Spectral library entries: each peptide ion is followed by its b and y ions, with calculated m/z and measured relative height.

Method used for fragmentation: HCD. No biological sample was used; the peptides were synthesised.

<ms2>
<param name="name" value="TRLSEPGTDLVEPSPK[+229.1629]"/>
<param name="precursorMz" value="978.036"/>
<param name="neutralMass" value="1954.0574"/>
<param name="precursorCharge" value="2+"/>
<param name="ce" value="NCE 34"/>
<mass_to_charge>376.276 473.328 535.777 560.361 657.413 786.456 790.402 842.437 885.524 927.512 957.464 998.608 1070.548 1113.635 1169.616 1298.659 1395.711 1482.743</mass_to_charge>
<int>23.0 94.0 2.0 13.0 100.0 22.0 3.0 11.0 8.0 3.0 41.0 15.0 18.0 3.0 20.0 32.0 3.0 5.0</int>
<assignment>"y1" "y2" "b10++" "y3" "y4" "y5" "b15++" "b8" "y6" "y15++" "b9" "y7" "b10" "y8" "b11" "b12" "b13" "b14"</assignment>
</ms2>

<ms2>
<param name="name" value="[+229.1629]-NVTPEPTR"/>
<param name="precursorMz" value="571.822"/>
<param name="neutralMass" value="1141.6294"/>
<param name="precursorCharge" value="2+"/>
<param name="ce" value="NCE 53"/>
<mass_to_charge>175.119 276.167 344.213 373.219 443.282 502.262 544.329 599.315 700.362 770.425</mass_to_charge>
<int>70.0 6.0 100.0 51.0 56.0 2.0 37.0 9.0 2.0 4.0</int>
<assignment>"y1" "y2" "b1" "y3" "b2" "y4" "b3" "y5" "y6" "b5"</assignment>
</ms2>

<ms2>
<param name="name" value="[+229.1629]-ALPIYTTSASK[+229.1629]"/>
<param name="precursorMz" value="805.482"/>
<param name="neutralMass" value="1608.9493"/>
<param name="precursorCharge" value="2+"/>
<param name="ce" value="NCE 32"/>
<mass_to_charge>301.207 376.276 414.291 463.308 511.344 534.345 598.840 621.377 624.428 655.382 722.425 787.492 823.472 888.539 986.536 989.587 1076.619 1099.620 1147.656 1196.672 1234.688 1309.756</mass_to_charge>
<int>70.0 22.0 100.0 32.0 6.0 10.0 2.0 13.0 15.0 2.0 17.0 12.0 20.0 6.0 25.0 3.0 3.0 7.0 5.0 92.0 4.0 13.0</int>
<assignment>"b1" "y1" "b2" "y2" "b3" "y3" "y9++" "y4" "b4" "y10++" "y5" "b5" "y6" "b6" "y7" "b7" "b8" "y8" "b9" "y9" "b10" "y10"</assignment>
</ms2>

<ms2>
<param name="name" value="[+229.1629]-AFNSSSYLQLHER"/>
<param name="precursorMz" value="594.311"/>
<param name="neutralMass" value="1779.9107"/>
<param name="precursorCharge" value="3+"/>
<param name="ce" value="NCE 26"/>
<mass_to_charge>175.119 221.114 304.162 341.685 398.227 441.220 448.276 479.759 523.275 554.305 562.319 649.351 682.363 736.383 739.385 795.447 803.907 823.415 958.510 986.478 1045.542</mass_to_charge>
<int>20.0 10.0 17.0 11.0 32.0 47.0 10.0 16.0 15.0 38.0 54.0 13.0 100.0 17.0 10.0 71.0 10.0 36.0 13.0 33.0 8.0</int>
<assignment>"y1" "y3++" "y2" "y5++" "y6++" "y3" "b2" "y7++" "y8++" "y4" "b3" "b4" "y5" "b5" "b11++" "y6" "b12++" "b6" "y7" "b7" "y8"</assignment>
</ms2>

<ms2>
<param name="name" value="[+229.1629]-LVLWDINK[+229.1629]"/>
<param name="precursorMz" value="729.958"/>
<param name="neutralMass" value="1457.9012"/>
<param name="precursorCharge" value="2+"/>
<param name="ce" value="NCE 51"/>
<mass_to_charge>343.254 376.276 442.323 490.319 555.407 603.403 718.430 856.513</mass_to_charge>
<int>100.0 13.0 43.0 10.0 10.0 5.0 2.0 4.0</int>
<assignment>"b1" "y1" "b2" "y2" "b3" "y3" "y4" "b5"</assignment>
</ms2>

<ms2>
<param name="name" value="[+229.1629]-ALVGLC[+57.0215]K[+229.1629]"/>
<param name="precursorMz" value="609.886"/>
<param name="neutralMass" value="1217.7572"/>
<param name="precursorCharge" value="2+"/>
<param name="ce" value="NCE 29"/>
<mass_to_charge>301.207 376.276 414.291 513.360 536.306 570.381 649.390 683.465 706.412 805.480 843.496 918.564</mass_to_charge>
<int>41.0 15.0 61.0 71.0 30.0 14.0 12.0 26.0 100.0 56.0 12.0 49.0</int>
<assignment>"b1" "y1" "b2" "b3" "y2" "b4" "y3" "b5" "y4" "y5" "b6" "y6"</assignment>
</ms2>

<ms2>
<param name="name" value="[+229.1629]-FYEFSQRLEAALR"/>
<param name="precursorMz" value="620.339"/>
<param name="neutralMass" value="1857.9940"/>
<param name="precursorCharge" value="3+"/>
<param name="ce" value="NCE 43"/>
<mass_to_charge>175.119 288.203 359.240 377.239 414.756 430.277 478.785 522.301 540.302 559.320 594.306 595.836 650.848 660.357 669.345 672.404 715.369 741.889 750.888 786.406 816.413 842.948 903.445 1031.504 1500.768</mass_to_charge>
<int>100.0 7.0 9.0 31.0 3.0 34.0 3.0 2.0 28.0 21.0 8.0 15.0 3.0 3.0 50.0 24.0 24.0 7.0 15.0 10.0 16.0 5.0 8.0 2.0 2.0</int>
<assignment>"y1" "y2" "y3" "b1" "y7++" "y4" "y8++" "y9++" "b2" "y5" "b7++" "y10++" "b8++" "y11++" "b3" "y6" "b9++" "y12++" "b10++" "b11++" "b4" "b12++" "b5" "b6" "b10"</assignment>
</ms2>

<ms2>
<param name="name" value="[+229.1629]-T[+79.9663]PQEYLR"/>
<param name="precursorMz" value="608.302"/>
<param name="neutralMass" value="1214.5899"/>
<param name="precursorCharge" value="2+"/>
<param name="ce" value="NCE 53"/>
<mass_to_charge>175.119 288.203 411.184 451.266 580.309 708.367 805.420</mass_to_charge>
<int>100.0 14.0 10.0 22.0 8.0 7.0 12.0</int>
<assignment>"y1" "y2" "b1" "y3" "y4" "y5" "y6"</assignment>
</ms2>

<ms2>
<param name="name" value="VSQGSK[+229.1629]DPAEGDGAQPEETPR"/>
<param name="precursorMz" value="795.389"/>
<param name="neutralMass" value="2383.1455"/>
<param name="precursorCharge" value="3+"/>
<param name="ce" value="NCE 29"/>
<mass_to_charge>175.119 187.108 272.172 364.682 373.219 502.262 550.301 614.822 727.331 728.357 729.357 816.478 856.416 927.453 931.505 984.474 1035.500 1099.501 1156.523 1228.637 1285.566 1356.603 1453.655</mass_to_charge>
<int>8.2 4.7 11.8 14.1 11.8 7.1 5.9 3.5 14.1 100.0 41.2 5.9 17.7 5.9 35.3 29.4 17.7 16.5 42.4 7.1 18.8 4.7 15.3</int>
<assignment>"y1" "b2" "y2" "y6++" "y3" "y4" "b9++" "b10++" "y14++" "y6" "b13++" "b6" "y7" "y8" "b7" "y9" "y18++" "y10" "y11" "b10" "y12" "y13" "y14"</assignment>
</ms2>

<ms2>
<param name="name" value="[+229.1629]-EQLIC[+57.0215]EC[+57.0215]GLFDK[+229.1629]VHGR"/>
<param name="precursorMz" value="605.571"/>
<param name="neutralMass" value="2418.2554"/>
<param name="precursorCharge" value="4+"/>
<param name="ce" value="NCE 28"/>
<mass_to_charge>175.119 185.103 232.140 359.213 363.212 369.199 400.907 413.266 419.914 468.268 470.780 473.257 487.271 516.271 544.314 569.615 600.355 600.856 607.310 629.367 709.382 713.440 730.048 773.904 825.526 853.919 873.470 910.461 1002.513 1219.565</mass_to_charge>
<int>2.0 2.0 6.0 1.0 2.0 5.0 2.0 9.0 3.0 1.0 6.0 8.0 33.0 3.0 27.0 29.0 100.0 12.0 6.0 58.0 51.0 49.0 2.0 40.0 2.0 72.0 6.0 4.0 5.0 1.0</int>
<assignment>"y1" "y3++" "y2" "b1" "y7+++" "y3" "y8+++" "y5++" "y9+++" "y4" "y6++" "y10+++" "b2" "y11+++" "y7++" "y12+++" "b3" "y8++" "y13+++" "y9++" "y10++" "b4" "b14+++" "y11++" "y5" "y12++" "b5" "y13++" "b6" "b8"</assignment>
</ms2>

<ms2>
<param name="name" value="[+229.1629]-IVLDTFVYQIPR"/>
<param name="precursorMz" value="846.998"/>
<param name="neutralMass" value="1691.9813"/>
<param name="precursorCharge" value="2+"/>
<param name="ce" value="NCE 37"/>
<mass_to_charge>175.119 272.172 343.254 385.256 442.323 513.314 555.407 670.434 676.378 771.481 775.446 918.550 922.515 1017.618 1023.562 1138.589 1180.682 1251.673 1308.740 1350.742 1421.824</mass_to_charge>
<int>12.0 42.0 100.0 9.0 55.0 8.0 19.0 51.0 12.0 26.0 8.0 35.0 10.0 33.0 64.0 22.0 12.0 29.0 9.0 43.0 2.0</int>
<assignment>"y1" "y2" "b1" "y3" "b2" "y4" "b3" "b4" "y5" "b5" "y6" "b6" "y7" "b7" "y8" "y9" "b8" "y10" "b9" "y11" "b10"</assignment>
</ms2>

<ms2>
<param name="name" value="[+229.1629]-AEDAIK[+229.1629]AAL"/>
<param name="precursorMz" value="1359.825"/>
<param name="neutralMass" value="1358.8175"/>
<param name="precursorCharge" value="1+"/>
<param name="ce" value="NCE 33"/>
<mass_to_charge>301.207 430.250 545.277 616.314 631.434 729.398 744.518 815.555 930.582 1059.625 1086.656 1157.693 1228.730</mass_to_charge>
<int>5.0 9.0 51.0 35.0 48.0 40.0 14.0 50.0 14.0 12.0 100.0 78.0 50.0</int>
<assignment>"b1" "b2" "b3" "b4" "y4" "b5" "y5" "y6" "y7" "y8" "b6" "b7" "b8"</assignment>
</ms2>

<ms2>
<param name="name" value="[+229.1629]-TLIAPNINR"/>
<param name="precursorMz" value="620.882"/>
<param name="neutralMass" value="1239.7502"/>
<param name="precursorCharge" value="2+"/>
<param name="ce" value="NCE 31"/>
<mass_to_charge>175.119 289.162 331.218 402.246 444.302 516.289 557.386 613.342 628.423 684.379 725.476 797.463 839.519 910.547 952.603 1066.646</mass_to_charge>
<int>34.0 5.0 35.0 3.0 42.0 2.0 54.0 36.0 100.0 40.0 1.0 35.0 35.0 34.0 9.0 13.0</int>
<assignment>"y1" "y2" "b1" "y3" "b2" "y4" "b3" "y5" "b4" "y6" "b5" "y7" "b6" "y8" "b7" "b8"</assignment>
</ms2>